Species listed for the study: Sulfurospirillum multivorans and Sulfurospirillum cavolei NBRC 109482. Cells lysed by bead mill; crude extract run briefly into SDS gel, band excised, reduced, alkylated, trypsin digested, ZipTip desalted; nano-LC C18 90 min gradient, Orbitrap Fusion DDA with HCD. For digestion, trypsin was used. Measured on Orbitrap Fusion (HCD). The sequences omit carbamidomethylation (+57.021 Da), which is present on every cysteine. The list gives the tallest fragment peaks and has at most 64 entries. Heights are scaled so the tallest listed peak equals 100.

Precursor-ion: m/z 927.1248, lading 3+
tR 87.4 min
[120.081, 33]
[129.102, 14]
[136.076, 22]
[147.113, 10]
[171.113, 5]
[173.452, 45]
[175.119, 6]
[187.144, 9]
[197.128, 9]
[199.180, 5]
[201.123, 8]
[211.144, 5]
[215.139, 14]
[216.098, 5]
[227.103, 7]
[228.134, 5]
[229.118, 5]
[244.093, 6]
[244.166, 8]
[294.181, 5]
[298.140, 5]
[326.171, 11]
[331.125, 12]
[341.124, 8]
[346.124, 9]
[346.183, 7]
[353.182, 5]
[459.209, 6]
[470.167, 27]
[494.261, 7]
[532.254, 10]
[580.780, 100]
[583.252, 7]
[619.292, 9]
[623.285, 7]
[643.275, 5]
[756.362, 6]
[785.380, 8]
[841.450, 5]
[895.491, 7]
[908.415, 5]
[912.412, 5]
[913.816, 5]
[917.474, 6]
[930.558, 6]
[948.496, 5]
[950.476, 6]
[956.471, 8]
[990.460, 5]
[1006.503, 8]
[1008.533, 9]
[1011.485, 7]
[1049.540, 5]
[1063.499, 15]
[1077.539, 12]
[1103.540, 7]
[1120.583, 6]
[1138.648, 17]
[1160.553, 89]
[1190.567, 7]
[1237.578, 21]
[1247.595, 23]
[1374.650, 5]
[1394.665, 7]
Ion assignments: y1 = 175.119, y3 = 346.183, y9 = 1063.499, y9²⁺ = 532.254, y10 = 1160.553, y10²⁺ = 580.780, y12 = 1374.650, b2 = 171.113, b6 = 623.285, b11 = 1006.503, b12 = 1077.539, a12 = 1049.540, internal VP = 197.128, internal LS = 201.123, internal SQ = 216.098, internal QD = 244.093, internal VPP = 294.181, internal SQD = 331.125, Imm-F = 120.081, Imm-Y = 136.076
Candidate sequences:
1. IGSYAMIAGAAALSQDVPPFCLAEGNR (prob. 90%)
Elemental formula: C121H191N33O38S2 | Calculated monoisotopic mass: 2778.3469 Da | Precursor error: +2.0 ppm | Bonds covered: 9 of 26 | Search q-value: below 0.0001 | Source protein: Acyl-[acyl-carrier-protein]--UDP-N-acetylglucosamine O-acyltransferase (lpxA, A0AA86DX29) | Protein positions: 161-187 | Protein's organism: Sulfurospirillum multivorans | Precursor neutral mass: 2778.353 Da | Order not shown by the fragments: I1-G2, S3-M6, I7-A11, L13-Q15, D16-V17, P19-E24, G25-N26